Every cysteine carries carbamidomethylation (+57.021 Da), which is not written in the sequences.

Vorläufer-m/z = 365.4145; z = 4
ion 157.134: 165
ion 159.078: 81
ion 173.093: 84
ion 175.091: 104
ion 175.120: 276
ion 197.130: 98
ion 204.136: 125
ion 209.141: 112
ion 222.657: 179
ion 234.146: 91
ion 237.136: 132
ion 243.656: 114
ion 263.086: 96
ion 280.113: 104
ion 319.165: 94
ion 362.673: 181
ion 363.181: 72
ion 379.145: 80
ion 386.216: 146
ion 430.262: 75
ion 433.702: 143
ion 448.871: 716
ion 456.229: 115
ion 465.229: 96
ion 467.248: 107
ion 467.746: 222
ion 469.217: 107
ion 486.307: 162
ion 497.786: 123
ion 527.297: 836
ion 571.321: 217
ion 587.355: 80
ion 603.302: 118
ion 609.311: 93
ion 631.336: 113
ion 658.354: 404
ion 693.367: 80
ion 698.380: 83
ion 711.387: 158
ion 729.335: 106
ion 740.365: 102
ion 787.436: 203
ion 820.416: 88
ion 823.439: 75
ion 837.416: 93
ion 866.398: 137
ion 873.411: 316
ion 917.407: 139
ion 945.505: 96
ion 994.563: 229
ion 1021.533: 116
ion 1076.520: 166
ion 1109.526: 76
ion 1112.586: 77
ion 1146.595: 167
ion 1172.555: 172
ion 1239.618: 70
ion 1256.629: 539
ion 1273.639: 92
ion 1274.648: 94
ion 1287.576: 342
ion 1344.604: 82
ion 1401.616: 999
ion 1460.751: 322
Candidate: GGGDRYEDRYDR (99%)
Modified residues: none
Elemental formula: C59H87N21O23
Calculated monoisotopic mass: 1457.6284 Da
Bond coverage: 7 of 11
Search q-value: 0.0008
Protein match: Eukaryotic translation initiation factor 4B (EIF4B, P23588)
Location: 293-304
Observed mass: 1457.629 Da
Order taken from the database: R5-E7, R9-D11
Peak annotations: y1 175.120, y5++ 362.673, y10+++ 448.871, y4 609.311, y8 1172.555, y9 1287.576, y10 1344.604, y11 1401.616

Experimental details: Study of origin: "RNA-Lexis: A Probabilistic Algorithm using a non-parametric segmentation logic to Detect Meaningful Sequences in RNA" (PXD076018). This sample is of Homo sapiens origin. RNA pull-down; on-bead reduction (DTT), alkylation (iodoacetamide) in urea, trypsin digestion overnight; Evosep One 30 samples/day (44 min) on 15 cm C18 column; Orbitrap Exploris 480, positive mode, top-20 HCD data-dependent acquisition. Proteolysis was carried out with trypsin. For these measurements the instrument was Orbitrap Exploris 480. Fragment m/z values are singly charged equivalents where a charge could be assigned, and as recorded otherwise.